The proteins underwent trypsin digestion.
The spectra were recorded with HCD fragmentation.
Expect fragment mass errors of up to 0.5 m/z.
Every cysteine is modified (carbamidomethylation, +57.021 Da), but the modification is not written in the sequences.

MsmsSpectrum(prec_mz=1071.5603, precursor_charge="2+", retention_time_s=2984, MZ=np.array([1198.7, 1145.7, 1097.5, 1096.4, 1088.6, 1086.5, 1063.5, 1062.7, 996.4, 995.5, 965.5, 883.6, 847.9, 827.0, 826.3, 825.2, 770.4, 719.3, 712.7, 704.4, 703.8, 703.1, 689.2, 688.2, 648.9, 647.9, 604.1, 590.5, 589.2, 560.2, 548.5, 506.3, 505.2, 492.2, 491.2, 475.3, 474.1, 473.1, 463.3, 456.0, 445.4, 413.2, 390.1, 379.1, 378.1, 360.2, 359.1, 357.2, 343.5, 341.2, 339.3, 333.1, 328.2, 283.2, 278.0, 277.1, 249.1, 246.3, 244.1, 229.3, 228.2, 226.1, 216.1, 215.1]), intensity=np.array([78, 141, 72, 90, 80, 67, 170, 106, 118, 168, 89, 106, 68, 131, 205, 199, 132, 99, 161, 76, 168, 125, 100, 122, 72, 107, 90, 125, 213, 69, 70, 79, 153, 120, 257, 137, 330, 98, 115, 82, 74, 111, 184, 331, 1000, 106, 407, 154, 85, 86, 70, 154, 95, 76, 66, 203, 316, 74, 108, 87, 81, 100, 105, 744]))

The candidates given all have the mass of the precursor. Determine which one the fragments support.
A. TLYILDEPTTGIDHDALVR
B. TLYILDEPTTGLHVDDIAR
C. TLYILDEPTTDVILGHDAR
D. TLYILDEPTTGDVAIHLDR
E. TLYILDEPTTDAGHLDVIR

Best fit: B
The counts of b and y ions that match are 13 for A, 18 for B, 13 for C, 12 for D and 12 for E.

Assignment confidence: secure, 99%
Marked peaks: [(246.3, "y2"), (359.1, "y3"), (474.1, "y4"), (589.2, "y5"), (688.2, "y6"), (825.2, "y7"), (995.5, "y9"), (1096.4, "y10"), (647.9, "y12++"), (215.1, "b2"), (378.1, "b3"), (491.2, "b4"), (719.3, "b6"), (341.2, "y3-H2O"), (473.1, "b4-H2O"), (463.3, "a4"), (1062.7, "prec-H2O++"), (379.1, "b3 iso1"), (475.3, "y4 iso1"), (996.4, "y9 iso1"), (1097.5, "y10 iso1")]